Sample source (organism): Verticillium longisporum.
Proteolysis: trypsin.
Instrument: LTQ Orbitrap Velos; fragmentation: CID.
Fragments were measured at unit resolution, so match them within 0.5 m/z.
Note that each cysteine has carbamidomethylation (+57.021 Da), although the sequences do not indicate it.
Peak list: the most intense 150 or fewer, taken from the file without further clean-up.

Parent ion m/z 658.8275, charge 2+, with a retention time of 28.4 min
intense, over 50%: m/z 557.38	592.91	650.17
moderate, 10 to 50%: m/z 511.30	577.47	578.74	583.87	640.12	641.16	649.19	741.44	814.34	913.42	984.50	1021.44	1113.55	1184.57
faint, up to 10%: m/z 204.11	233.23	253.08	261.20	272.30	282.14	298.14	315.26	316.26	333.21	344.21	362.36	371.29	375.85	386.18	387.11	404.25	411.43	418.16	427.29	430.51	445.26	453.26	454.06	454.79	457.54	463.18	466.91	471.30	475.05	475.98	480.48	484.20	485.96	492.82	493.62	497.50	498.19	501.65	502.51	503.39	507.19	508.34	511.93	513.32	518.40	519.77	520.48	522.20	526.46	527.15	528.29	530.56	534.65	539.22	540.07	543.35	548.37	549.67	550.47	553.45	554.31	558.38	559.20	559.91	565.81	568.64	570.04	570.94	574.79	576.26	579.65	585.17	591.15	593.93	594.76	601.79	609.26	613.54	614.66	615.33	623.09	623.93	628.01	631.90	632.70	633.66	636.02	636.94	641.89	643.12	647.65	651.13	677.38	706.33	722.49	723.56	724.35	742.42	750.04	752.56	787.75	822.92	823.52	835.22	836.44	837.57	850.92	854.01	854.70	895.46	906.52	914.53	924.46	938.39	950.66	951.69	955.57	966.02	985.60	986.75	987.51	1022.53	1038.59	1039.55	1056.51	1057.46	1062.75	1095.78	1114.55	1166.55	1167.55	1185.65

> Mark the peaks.
204.11 y2 | 333.21 y3 | 404.25 y4 | 640.12 y6 | 741.44 y7 | 955.57 y9 | 1056.51 y10 | 577.47 y11^2 | 261.20 b2 | 576.26 b5 | 677.38 b6 | 814.34 b7 | 913.42 b8 | 984.50 b9 | 1113.55 b10 | 557.38 b10^2 | 1184.57 b11 | 592.91 b11^2 | 724.35 y7-NH3 | 519.77 y10-H2O^2 | 895.46 b8-H2O | 583.87 b11-H2O^2 | 548.37 a5 or b10-H2O^2 | 650.17 precursor-H2O^2 | 742.42 y7 M+1 | 914.53 b8 M+1 | 985.60 b9 M+1 | 1057.46 y10 M+1 | 1114.55 b10 M+1 | 1185.65 b11 M+1

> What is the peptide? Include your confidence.
YPTTLTHVAEAN (99%)

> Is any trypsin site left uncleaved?
Zero.